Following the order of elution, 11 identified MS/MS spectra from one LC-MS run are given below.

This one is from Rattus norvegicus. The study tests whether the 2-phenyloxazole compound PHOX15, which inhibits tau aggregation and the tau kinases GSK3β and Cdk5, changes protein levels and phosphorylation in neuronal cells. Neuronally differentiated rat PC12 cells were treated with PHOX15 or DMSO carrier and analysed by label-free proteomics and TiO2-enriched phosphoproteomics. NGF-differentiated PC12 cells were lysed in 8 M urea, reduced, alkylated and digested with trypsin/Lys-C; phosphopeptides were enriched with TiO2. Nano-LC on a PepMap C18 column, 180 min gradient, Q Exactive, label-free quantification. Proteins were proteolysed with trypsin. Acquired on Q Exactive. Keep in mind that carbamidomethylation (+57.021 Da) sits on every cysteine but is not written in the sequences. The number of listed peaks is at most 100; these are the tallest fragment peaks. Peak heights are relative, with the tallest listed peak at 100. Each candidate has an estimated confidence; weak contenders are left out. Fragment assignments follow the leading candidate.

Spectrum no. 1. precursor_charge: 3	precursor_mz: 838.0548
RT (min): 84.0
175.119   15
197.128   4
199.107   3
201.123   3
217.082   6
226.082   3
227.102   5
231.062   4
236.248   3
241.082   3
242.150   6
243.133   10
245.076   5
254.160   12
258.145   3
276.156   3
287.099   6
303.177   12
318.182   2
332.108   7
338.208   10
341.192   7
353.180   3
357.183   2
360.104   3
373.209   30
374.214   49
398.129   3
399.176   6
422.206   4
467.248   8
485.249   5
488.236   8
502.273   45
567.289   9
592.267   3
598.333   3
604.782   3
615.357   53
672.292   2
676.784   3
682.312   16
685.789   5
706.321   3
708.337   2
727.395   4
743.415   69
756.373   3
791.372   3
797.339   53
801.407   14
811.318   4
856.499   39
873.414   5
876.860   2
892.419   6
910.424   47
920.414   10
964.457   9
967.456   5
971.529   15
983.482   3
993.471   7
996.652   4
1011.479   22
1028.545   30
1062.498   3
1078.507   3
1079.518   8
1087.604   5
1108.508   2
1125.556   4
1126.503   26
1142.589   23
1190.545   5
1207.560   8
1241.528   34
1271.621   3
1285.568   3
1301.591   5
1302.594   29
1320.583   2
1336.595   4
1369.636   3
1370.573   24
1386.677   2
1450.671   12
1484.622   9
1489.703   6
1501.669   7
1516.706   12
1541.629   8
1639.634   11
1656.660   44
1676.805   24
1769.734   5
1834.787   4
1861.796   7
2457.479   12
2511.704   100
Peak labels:
175.119 → y1 +R
303.177 → y2 +Q
374.214 → y3 +A
502.273 → y4 +Q
615.357 → y5 +L
743.415 → y6 +Q
856.499 → y7 +I
971.529 → y8 +D
1028.545 → y9 +G
1142.589 → y10 +N
1271.621 → y11 +E
1386.677 → y12 +D
1501.669 → y13 +D
254.160 → b2 +RP
341.192 → b3 +S
567.289 → b5 +PE
682.312 → b6 +D
797.339 → b7 +D
399.176 → b7^2+
910.424 → b8 +L
1011.479 → b9 +T
1126.503 → b10 +D
1241.528 → b11 +D
1370.573 → b12 +E
685.789 → b12^2+
1484.622 → b13 +N
1541.629 → b14 +G
1656.660 → b15 +D
1769.734 → b16 +I
357.183 → y3-NH3
485.249 → y4-NH3
598.333 → y5-NH3
1125.556 → y10-NH3
1369.636 → y12-NH3
892.419 → b8-H2O
993.471 → b9-H2O
676.784 → b12-H2O^2+
1639.634 → b15-NH3
876.860 → b16-NH3^2+
983.482 → a9
199.107 → int PE-CO
217.082 → int TD
227.102 → int PE
231.062 → int DD
242.150 → int IQ
245.076 → int ED
287.099 → int NGD
332.108 → int TDD
360.104 → int EDD
Likeliest peptide: RPSPEDDLTDDENGDIQLQAQR
Chance of being right: 99%
Other candidates: none found

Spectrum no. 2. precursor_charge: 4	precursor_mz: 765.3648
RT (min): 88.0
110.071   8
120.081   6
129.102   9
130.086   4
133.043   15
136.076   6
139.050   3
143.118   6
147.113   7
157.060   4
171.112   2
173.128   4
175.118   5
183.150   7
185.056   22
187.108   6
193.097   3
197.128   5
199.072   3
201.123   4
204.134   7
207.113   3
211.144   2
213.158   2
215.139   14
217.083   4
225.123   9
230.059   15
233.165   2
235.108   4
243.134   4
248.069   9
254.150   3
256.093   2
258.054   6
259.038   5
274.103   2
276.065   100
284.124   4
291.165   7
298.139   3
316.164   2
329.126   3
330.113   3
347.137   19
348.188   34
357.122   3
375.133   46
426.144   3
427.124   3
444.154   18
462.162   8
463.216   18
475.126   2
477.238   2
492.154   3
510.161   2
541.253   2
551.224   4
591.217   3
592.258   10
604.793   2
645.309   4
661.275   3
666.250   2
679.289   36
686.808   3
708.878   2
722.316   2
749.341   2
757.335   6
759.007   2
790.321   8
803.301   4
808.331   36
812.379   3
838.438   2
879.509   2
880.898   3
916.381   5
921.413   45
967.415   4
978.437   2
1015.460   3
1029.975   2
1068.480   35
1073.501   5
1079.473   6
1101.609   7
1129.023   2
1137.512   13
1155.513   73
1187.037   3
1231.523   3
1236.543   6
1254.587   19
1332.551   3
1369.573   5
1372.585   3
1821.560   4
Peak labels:
175.118 → y1 +R
551.224 → y4 +CES
666.250 → y5 +D
803.301 → y6 +H
916.381 → y7 +I
1015.460 → y8 +V
1372.585 → y11 +HGY
686.808 → y11^2+
1137.512 → y19^2+
243.134 → b2 +EL
1129.023 → y19-NH3^2+
225.123 → b2-H2O
215.139 → a2
110.071 → imm. H
133.043 → imm. C(cam)
136.076 → imm. Y
Likeliest peptide: ELGLGDTVESLNAHHIHGYVIHDCESR
Chance of being right: 90%
Other candidates: none found
Probably mixed in: CDVSFLESEDGSGK/2 at m/z 765.32, with y1 147.113, y2 204.134, b2 276.065, y3 291.165, y4 348.188, b3 375.133, b4 462.162, y5 463.216, y6 592.258, y7 679.289, b6 722.316, y8 808.331, y9 921.413, y10 1068.480, y11 1155.513, y12 1254.587

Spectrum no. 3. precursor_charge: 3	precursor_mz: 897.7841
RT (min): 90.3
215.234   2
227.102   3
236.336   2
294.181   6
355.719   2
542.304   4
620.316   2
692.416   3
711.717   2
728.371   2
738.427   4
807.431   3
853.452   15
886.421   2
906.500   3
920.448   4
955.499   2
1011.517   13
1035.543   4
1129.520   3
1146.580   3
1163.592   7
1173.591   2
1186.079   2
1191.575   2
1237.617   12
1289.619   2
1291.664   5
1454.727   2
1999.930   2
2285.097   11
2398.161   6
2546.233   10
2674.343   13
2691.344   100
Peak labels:
294.181 → y2 +FK
692.416 → y5 +REL
807.431 → y6 +D
906.500 → y7 +V
1035.543 → y8 +E
1163.592 → y9 +Q
1291.664 → y10 +Q
1454.727 → y11 +Y
542.304 → b6
738.427 → b8 +PV
853.452 → b9 +D
1011.517 → b11 +TG
1237.617 → b13 +PE
1999.930 → b19
2285.097 → b21 +RE
2398.161 → b22 +L
1146.580 → y9-NH3
2691.344 → precursor
227.102 → int PE
Likeliest peptide: RLASGGPVDTGPEYQQEVDRELFK
Chance of being right: 99%
Other candidates: none found

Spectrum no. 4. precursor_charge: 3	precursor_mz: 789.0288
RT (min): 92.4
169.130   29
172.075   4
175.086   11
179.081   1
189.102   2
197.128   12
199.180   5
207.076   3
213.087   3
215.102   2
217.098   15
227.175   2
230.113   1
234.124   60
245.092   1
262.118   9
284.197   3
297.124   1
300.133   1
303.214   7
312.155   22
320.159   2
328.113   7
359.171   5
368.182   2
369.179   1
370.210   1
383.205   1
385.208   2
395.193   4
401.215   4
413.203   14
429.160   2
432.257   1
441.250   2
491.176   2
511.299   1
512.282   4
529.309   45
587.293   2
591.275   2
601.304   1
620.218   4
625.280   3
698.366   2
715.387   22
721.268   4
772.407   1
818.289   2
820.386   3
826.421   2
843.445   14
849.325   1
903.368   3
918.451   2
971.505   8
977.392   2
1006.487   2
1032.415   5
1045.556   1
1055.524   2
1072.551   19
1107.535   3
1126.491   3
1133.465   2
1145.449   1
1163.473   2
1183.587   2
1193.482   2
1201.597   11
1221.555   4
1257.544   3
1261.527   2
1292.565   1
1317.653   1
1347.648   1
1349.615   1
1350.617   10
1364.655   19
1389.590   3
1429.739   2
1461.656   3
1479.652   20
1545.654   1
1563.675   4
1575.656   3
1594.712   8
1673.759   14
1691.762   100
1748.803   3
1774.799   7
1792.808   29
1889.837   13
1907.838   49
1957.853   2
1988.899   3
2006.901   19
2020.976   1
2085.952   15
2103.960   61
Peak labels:
303.214 → y2 +RK
432.257 → y3 +E
529.309 → y4 +P
715.387 → y5 +W
843.445 → y6 +Q
971.505 → y7 +Q
1072.551 → y8 +T
1201.597 → y9 +E
601.304 → y9^2+
1364.655 → y10 +Y
1594.712 → y12 +DD
1691.762 → y13 +P
1792.808 → y14 +T
1907.838 → y15 +D
2006.901 → y16 +V
2103.960 → y17 +P
262.118 → b2 +NF
359.171 → b3 +P
511.299 → y4-H2O
512.282 → y4-NH3
698.366 → y5-NH3
826.421 → y6-NH3
1055.524 → y8-NH3
1183.587 → y9-H2O
1673.759 → y13-H2O
1774.799 → y14-H2O
1889.837 → y15-H2O
1988.899 → y16-H2O
2085.952 → y17-H2O
245.092 → b2-NH3
234.124 → a2
197.128 → int PV
213.087 → int PD
215.102 → int VD
230.113 → int TQ
312.155 → int PVD
328.113 → int PDD
383.205 → int PER
413.203 → int PVDT
429.160 → int DTPD
491.176 → int PDDY
620.218 → int PDDYE
625.280 → int PVDTPD
721.268 → int PDDYET
Likeliest peptide: NFPVDTPDDYETQQWPERK
Chance of being right: 99%
Other candidates: none found
Probably mixed in: ILGADTSVDLEETGR/2 at m/z 788.40, with b2 227.175, b3 284.197, y5 591.275, y8 918.451, y11 1221.555, y13 1349.615

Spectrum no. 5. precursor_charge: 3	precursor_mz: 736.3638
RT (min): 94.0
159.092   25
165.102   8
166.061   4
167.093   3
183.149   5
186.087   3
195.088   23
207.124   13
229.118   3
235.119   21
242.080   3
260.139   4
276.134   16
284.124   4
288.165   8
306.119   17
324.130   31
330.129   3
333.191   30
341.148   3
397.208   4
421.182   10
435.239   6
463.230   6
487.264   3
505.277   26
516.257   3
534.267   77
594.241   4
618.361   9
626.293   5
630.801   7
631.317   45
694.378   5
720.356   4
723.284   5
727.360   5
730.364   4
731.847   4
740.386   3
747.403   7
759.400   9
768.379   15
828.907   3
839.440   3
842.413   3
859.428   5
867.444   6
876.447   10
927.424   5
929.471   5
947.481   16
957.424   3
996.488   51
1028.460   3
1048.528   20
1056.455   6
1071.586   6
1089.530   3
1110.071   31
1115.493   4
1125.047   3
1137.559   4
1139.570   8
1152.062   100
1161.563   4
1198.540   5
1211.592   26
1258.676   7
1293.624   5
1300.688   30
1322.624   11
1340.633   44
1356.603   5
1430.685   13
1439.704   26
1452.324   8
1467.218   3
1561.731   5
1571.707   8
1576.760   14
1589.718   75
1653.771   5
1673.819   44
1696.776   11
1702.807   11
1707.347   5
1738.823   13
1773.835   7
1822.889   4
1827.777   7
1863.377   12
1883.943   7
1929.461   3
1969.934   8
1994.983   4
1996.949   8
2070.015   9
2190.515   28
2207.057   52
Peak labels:
333.191 → y2 +WK
505.277 → y4 +AT
618.361 → y5 +I
747.403 → y6 +E
876.447 → y7 +E
947.481 → y8 +A
1048.528 → y9 +T
1211.592 → y10 +Y
1340.633 → y11 +E
1439.704 → y12 +V
720.356 → y12^2+
1576.760 → y13 +H
1673.819 → y14 +P
1883.943 → y16 +PI
2070.015 → y18 +GE
195.088 → b2 +HG
324.130 → b3 +E
421.182 → b4 +P
534.267 → b5 +I
631.317 → b6 +P
768.379 → b7 +H
867.444 → b8 +V
996.488 → b9 +E
630.801 → b11^2+ +YT
1589.718 → b14 +AEE
1702.807 → b15 +I
1773.835 → b16 +A
487.264 → y4-H2O
929.471 → y8-H2O
1322.624 → y11-H2O
1994.983 → y17-H2O
306.119 → b3-H2O
516.257 → b5-H2O
1571.707 → b14-H2O
167.093 → a2
740.386 → a7
1561.731 → a14
730.364 → precursor-H2O^3+
207.124 → int PH-CO
229.118 → int VE
235.119 → int PH
284.124 → int GEP
330.129 → int AEE
397.208 → int GEPI
463.230 → int PHVE
626.293 → int PHVEY
159.092 → imm. W
Likeliest peptide: HGEPIPHVEYTAEEIATWK
Chance of being right: 99%
Other candidates: none found

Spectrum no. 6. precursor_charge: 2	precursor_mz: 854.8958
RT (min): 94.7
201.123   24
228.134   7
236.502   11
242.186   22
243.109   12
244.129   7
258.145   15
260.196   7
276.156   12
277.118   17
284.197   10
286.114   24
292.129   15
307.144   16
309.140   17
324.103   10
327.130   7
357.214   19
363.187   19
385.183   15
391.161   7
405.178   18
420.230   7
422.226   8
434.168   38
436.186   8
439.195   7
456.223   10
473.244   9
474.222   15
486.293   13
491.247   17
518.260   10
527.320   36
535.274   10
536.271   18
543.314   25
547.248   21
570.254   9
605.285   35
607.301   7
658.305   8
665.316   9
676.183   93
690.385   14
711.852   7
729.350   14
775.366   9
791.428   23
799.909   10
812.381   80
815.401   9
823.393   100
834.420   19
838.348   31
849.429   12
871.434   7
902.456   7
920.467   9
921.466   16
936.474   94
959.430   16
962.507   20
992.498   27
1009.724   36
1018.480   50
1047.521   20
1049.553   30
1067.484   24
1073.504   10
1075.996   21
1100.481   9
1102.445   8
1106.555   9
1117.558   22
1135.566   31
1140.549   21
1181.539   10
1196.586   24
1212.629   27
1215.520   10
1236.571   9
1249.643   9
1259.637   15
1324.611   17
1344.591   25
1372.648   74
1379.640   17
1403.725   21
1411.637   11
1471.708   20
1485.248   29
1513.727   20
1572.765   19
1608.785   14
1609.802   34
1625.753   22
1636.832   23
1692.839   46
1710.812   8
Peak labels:
276.156 → y2 +EK
486.293 → y4 +PL
543.314 → y5 +G
690.385 → y6 +F
791.428 → y7 +T
920.467 → y8 +E
1135.566 → y10 +SQ
1379.640 → y12 +DE
201.123 → b2 +SL
258.145 → y2-H2O
902.456 → y8-H2O
1117.558 → y10-H2O
Likeliest peptide: SLEDESQETFGPLEK
Chance of being right: 90%
Other candidates: none found
Probably mixed in: AVLKDPNDHTVCYLLFANQSEK/3 at m/z 854.76, with b3 284.197, y3 363.187, y4 491.247, b5 527.320, y7 823.393, y8 936.474, y10 1212.629, y13 1572.765

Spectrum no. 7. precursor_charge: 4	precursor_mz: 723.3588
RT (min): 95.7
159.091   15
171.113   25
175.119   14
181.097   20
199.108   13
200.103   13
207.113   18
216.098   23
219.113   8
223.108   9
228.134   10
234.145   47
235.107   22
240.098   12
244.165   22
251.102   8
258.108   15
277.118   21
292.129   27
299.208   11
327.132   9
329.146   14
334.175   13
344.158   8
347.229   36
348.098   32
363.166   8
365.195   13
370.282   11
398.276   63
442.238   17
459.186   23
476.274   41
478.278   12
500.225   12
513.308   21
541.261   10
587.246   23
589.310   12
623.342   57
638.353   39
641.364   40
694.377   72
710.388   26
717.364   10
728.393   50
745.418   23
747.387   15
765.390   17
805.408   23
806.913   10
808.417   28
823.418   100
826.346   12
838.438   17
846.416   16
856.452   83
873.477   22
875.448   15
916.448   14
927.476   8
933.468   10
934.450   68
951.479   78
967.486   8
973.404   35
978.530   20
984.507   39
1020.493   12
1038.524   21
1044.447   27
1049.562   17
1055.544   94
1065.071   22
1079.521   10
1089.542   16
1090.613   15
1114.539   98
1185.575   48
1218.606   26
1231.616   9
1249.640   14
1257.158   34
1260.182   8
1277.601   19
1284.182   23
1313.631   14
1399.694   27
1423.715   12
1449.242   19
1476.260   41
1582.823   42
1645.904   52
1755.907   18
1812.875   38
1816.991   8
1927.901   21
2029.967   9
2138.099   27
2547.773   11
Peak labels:
175.119 → y1 +R
207.113 → y3^2+ +HT
1812.875 → y16
1927.901 → y17 +D
228.134 → b2 +NI
365.195 → b3 +H
478.278 → b4 +L
765.390 → b6 +WT
476.274 → y8-H2O^2+
747.387 → b6-H2O
1079.521 → b19-NH3^2+
159.091 → imm. W
Likeliest peptide: NIHLWTPTDGGSWNVDQRPFVGHTR
Chance of being right: 90%
Other candidates: none found

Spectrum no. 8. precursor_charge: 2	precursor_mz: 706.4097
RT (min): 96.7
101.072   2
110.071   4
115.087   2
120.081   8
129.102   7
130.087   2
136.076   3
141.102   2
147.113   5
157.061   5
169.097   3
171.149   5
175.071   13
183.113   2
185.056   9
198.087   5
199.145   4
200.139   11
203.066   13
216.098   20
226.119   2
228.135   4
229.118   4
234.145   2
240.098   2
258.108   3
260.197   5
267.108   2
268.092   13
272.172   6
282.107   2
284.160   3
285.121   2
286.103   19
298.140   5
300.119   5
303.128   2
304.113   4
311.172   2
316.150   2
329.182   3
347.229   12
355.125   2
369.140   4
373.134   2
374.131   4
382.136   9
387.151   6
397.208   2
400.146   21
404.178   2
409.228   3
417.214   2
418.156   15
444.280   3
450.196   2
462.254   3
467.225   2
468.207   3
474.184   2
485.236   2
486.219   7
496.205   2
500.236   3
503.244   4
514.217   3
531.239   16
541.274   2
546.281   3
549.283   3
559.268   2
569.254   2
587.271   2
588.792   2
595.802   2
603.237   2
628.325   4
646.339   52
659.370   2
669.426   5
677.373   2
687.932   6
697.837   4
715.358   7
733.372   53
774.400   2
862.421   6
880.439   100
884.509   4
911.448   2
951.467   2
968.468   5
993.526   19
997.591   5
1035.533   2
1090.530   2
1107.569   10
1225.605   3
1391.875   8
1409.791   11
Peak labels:
147.113 → y1 +K
260.197 → y2 +L
669.426 → y6
884.509 → y8 +SQ
997.591 → y9 +I
229.118 → b2 +LD
316.150 → b3 +S
129.102 → y1-H2O
130.087 → y1-NH3
298.140 → b3-H2O
397.208 → b4-H2O
951.467 → b9-NH3
101.072 → imm. Q
Likeliest peptide: LDSVISQPQLALK
Chance of being right: 90%
Other candidates: none found
Probably mixed in: DSTNIFSPSDSLK/2 at m/z 705.84, with b2 203.066, b3 304.113, y3 347.229, b4 418.156, y4 462.254, b5 531.239, y5 549.283, y6 646.339, y7 733.372, y8 880.439, y9 993.526, y10 1107.569

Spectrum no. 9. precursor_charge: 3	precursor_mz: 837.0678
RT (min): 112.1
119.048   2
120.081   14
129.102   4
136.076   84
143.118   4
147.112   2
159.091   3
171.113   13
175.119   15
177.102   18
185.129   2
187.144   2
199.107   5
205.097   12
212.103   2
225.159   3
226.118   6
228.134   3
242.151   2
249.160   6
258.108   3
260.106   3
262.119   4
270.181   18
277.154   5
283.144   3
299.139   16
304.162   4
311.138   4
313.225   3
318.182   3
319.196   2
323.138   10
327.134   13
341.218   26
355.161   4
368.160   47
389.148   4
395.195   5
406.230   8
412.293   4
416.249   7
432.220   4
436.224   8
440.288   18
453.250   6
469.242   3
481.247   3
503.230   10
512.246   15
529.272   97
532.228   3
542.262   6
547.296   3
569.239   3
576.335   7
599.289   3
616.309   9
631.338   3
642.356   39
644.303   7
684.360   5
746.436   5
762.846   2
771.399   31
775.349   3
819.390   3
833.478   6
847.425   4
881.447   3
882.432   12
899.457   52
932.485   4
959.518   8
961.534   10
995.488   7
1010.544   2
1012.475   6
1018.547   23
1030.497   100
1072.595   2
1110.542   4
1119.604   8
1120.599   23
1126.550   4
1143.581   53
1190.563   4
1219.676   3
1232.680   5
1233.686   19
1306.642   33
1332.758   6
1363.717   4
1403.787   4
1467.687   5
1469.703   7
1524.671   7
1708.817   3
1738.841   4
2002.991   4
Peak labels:
175.119 → y1 +R
547.296 → y4 +WSV
684.360 → y5 +H
847.425 → y6 +Y
1190.563 → y9 +DDL
1467.687 → y11 +NY
1524.671 → y12 +G
762.846 → y12^2+
819.390 → y13^2+ +L
1708.817 → y14 +A
242.151 → b3 +AAV
529.272 → y8-H2O^2+
453.250 → b6-H2O
228.134 → int AVG
136.076 → imm. Y
159.091 → imm. W
Likeliest peptide: AAVGTACGLALGNYDDLYHWSVR
Chance of being right: 90%
Other candidates: none found
Probably mixed in: GFYYLMQELPQER/2 at m/z 837.40, with b2 205.097, y2 304.162, b3 368.160, y3 432.220, y5 642.356, y6 771.399, b6 775.349, y7 899.457, y8 1030.497, y9 1143.581, y10 1306.642

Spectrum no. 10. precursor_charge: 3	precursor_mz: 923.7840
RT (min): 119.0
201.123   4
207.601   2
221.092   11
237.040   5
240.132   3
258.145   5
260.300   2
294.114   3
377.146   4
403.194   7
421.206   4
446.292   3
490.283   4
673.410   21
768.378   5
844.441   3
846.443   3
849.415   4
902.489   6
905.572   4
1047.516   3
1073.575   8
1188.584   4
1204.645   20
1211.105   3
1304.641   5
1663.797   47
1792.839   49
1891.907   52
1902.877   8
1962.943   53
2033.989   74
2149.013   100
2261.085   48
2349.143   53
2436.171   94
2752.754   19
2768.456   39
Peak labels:
673.410 → y6
1204.645 → y11
768.378 → y14^2+ +SED
1663.797 → y16 +GA
1792.839 → y17 +E
1891.907 → y18 +V
1962.943 → y19 +A
2033.989 → y20 +A
2149.013 → y21 +D
2349.143 → y23 +SL
2436.171 → y24 +S
221.092 → b2 +YG
421.206 → b4 +IS
403.194 → b4-H2O
201.123 → int IS
240.132 → int GIS-H2O
258.145 → int GIS
Likeliest peptide: YGISSLDAAVEGASEDMSVVDAASLRR
Chance of being right: 90%
Other candidates: none found

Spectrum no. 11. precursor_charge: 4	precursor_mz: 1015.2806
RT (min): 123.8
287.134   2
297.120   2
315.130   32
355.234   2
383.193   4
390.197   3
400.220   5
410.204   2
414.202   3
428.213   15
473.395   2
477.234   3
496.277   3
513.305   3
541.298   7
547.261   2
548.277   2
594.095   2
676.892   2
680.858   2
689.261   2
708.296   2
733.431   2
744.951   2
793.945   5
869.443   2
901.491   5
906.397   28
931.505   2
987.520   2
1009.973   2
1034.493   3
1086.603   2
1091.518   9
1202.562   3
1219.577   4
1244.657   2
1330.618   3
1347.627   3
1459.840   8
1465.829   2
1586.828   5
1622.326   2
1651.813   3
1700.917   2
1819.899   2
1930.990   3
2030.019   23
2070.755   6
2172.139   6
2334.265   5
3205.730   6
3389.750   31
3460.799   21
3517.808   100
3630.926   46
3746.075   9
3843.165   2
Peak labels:
390.197 → y4
477.234 → y5 +S
548.277 → y6 +A
708.296 → y7 +C
906.397 → y9 +PT
1034.493 → y10 +K
1091.518 → y11 +G
1219.577 → y12 +Q
1347.627 → y13 +Q
3389.750 → y31
3460.799 → y32 +A
3517.808 → y33 +G
3630.926 → y34 +L
315.130 → b3 +GEQ
428.213 → b4 +L
541.298 → b5 +L
1202.562 → y12-NH3
1330.618 → y13-NH3
297.120 → b3-H2O
410.204 → b4-H2O
287.134 → a3
400.220 → a4
513.305 → a5
355.234 → int QLL
Likeliest peptide: GEQLLGAGEVFAIRPLQLYAITEQLQQGKPTCASGDAK
Chance of being right: 90%
Other candidates: none found